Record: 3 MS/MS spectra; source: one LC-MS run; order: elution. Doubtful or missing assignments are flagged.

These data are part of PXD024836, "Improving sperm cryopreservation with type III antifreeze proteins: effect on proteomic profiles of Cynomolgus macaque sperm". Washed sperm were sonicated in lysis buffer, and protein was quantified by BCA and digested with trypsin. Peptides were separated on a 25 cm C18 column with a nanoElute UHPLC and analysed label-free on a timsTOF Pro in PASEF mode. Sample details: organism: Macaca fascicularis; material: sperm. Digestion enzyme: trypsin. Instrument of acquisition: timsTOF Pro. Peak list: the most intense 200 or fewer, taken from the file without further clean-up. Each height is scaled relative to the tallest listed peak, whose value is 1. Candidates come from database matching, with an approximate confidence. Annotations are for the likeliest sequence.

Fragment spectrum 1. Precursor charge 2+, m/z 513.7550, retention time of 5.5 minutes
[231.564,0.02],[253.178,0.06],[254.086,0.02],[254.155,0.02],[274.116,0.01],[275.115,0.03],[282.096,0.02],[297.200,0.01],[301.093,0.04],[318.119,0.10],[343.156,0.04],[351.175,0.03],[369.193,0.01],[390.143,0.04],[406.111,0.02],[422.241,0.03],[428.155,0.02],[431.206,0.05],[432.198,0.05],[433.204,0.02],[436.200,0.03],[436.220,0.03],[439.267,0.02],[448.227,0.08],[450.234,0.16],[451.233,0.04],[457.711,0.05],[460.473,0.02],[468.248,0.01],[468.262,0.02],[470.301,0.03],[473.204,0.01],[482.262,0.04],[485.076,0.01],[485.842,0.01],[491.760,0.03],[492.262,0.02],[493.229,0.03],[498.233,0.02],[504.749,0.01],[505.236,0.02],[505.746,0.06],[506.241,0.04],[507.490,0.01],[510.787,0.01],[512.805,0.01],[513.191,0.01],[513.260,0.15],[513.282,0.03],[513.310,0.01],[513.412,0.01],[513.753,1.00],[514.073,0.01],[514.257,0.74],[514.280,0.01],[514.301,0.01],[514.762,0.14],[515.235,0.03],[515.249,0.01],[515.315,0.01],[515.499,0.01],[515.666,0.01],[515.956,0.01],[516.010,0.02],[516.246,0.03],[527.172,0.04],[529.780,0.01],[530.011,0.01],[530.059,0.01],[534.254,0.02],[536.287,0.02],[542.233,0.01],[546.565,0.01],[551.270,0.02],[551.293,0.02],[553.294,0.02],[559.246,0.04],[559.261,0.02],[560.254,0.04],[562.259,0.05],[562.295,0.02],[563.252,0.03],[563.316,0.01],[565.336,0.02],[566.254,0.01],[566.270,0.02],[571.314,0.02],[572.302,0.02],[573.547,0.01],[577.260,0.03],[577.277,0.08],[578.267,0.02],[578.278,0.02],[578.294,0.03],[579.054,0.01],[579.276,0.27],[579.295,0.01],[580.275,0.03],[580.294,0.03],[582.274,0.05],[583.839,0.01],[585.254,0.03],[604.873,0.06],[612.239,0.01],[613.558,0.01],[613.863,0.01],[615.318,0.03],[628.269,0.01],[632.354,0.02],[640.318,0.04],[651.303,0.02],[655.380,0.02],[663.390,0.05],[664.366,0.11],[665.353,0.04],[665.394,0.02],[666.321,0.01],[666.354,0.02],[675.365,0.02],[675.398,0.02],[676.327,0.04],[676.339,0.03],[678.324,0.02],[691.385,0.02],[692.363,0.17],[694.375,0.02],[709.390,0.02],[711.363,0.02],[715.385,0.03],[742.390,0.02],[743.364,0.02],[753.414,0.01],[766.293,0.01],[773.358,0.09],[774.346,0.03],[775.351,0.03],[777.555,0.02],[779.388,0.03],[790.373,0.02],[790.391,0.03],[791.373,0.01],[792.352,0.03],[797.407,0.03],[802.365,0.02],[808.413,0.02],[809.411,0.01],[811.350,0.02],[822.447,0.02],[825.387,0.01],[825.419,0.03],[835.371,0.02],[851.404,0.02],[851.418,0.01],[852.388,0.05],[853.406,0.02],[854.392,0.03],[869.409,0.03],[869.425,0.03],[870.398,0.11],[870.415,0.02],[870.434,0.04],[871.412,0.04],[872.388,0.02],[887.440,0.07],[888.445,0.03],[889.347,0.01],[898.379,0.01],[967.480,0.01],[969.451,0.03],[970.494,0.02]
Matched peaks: none made
Sequences that fit: unidentified

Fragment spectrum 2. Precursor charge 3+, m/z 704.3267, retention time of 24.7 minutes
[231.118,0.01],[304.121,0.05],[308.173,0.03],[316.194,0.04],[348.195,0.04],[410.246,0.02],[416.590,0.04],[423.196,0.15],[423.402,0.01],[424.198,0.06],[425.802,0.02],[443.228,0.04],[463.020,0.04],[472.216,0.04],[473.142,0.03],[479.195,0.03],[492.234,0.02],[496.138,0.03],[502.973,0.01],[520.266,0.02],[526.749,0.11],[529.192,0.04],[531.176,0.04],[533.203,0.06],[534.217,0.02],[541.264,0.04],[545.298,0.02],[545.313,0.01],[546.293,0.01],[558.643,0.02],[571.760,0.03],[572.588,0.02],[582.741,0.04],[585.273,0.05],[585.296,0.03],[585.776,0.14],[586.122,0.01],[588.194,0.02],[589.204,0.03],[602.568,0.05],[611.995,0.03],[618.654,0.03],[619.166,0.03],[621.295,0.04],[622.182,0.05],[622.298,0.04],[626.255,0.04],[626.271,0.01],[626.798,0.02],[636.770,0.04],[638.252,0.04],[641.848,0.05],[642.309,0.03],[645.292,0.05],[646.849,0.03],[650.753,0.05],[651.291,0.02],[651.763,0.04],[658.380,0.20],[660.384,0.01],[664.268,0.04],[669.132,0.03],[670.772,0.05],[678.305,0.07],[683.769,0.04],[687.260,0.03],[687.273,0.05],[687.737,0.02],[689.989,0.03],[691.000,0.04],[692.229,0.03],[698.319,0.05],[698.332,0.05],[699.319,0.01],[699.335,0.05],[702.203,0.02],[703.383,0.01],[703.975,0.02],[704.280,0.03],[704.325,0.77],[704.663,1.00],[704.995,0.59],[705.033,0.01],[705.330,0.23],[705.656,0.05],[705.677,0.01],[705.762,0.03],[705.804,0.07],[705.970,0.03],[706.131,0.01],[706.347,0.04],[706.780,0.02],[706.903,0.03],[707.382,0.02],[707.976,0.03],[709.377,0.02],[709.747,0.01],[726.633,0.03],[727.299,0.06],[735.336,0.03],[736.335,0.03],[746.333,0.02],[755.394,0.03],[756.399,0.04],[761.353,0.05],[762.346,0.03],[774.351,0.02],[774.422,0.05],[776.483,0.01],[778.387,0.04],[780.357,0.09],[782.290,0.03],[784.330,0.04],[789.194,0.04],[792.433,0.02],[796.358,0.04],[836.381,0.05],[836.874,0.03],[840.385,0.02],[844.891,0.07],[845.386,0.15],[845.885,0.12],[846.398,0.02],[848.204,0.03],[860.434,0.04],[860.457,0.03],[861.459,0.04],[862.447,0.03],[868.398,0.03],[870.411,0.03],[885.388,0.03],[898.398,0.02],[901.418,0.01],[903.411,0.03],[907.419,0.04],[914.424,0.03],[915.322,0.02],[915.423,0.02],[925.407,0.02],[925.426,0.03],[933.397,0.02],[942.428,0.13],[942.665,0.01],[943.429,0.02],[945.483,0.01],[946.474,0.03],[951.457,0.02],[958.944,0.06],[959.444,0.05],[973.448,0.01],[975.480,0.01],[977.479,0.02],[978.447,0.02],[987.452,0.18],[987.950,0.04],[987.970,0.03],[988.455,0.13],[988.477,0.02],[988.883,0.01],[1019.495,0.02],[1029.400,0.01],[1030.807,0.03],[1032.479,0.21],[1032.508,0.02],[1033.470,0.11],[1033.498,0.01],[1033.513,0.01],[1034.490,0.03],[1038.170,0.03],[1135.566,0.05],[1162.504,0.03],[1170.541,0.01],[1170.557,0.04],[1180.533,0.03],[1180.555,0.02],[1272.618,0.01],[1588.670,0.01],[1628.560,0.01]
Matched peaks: 545.298 y4, 658.380 y5 +L, 860.457 y7 +SD, 975.480 y8 +D, 1032.479 y9 +G, 585.273 y10^2+ +H, 796.358 y14^2+, 844.891 y15^2+ +P, 958.944 y17^2+ +ID, 987.452 y18^2+ +G, 308.173 b3 +HGI, 423.196 b4 +D, 621.295 b6 +PT, 678.305 b7 +G, 942.428 b9 +TY, 626.271 b12^2+ +HGD, 727.299 b14^2+ +SD, 755.394 y6-H2O, 756.399 y6-NH3, 836.381 y15-NH3^2+, 978.447 y18-H2O^2+, 761.353 b8-H2O, 914.424 a9, 698.332 precursor-H2O^3+, 704.325 precursor^3+, 424.198 b4 isotope, 704.663 precursor^3+ isotope, 704.995 precursor^3+ 2nd isotope, 705.330 precursor^3+ 3rd isotope, 845.386 y15^2+ isotope, 845.885 y15^2+ 2nd isotope, 915.423 a9 isotope, 943.429 b9 isotope, 959.444 y17^2+ isotope, 987.950 y18^2+ isotope
Sequences that fit:
  HGIDPTGTYHGDSDLQLER (confidence 99%)

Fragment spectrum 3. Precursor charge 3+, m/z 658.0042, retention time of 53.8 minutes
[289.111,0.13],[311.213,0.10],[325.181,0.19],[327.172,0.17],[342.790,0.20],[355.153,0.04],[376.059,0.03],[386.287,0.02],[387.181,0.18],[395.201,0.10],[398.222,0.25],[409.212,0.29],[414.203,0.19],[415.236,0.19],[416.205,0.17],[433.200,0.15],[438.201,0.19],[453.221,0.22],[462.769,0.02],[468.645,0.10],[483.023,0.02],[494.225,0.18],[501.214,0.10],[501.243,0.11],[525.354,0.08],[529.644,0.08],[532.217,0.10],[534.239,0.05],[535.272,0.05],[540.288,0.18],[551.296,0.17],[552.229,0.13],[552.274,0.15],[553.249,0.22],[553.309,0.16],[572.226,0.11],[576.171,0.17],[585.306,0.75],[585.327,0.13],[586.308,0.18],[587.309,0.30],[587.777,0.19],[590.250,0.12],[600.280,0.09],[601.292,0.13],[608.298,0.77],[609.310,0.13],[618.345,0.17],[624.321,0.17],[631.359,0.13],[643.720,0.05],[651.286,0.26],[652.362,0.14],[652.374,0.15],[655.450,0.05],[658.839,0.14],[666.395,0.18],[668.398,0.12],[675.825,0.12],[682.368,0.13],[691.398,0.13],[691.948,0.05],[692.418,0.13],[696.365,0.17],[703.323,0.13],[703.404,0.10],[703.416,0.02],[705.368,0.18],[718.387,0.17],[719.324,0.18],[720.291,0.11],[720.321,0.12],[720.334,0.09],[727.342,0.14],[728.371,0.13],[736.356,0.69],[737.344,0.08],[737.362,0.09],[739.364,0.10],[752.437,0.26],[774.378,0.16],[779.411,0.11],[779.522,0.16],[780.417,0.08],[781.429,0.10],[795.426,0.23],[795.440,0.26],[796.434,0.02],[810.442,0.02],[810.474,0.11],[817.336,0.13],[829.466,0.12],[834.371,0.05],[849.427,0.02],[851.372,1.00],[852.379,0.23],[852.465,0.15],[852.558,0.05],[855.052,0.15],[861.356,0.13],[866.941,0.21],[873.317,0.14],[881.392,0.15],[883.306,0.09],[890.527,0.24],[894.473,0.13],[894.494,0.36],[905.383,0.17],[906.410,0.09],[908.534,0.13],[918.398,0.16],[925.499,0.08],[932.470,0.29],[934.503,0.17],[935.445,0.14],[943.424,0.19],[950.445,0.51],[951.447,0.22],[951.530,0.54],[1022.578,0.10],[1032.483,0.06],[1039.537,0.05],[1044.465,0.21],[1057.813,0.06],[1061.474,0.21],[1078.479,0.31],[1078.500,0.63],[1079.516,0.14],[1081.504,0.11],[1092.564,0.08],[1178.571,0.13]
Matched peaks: 608.298 y6, 736.356 y7 +Q, 851.372 y8 +D, 950.445 y9 +V, 1078.500 y11 +GA, 585.306 b5, 682.368 b6 +P, 795.440 b7 +L, 398.222 b7^2+, 894.494 b8 +V, 951.530 b9 +G, 1022.578 b10 +A, 433.200 y4-NH3, 534.239 y5-NH3, 719.324 y7-NH3, 1061.474 y11-NH3, 325.181 b3-NH3, 934.503 b9-NH3, 586.308 b5 isotope, 720.321 y7-NH3 isotope, 720.334 y7-NH3 isotope, 737.362 y7 isotope, 852.379 y8 isotope, 951.447 y9 isotope
Sequences that fit:
  K(carb)AVWGPLVGAVDQGTSSTR (confidence 50%)
  (carb)-KAVWGPLVGAVDQGTSSTR (confidence 20%)
  anything else (confidence 30%)
The site of the modification is ambiguous.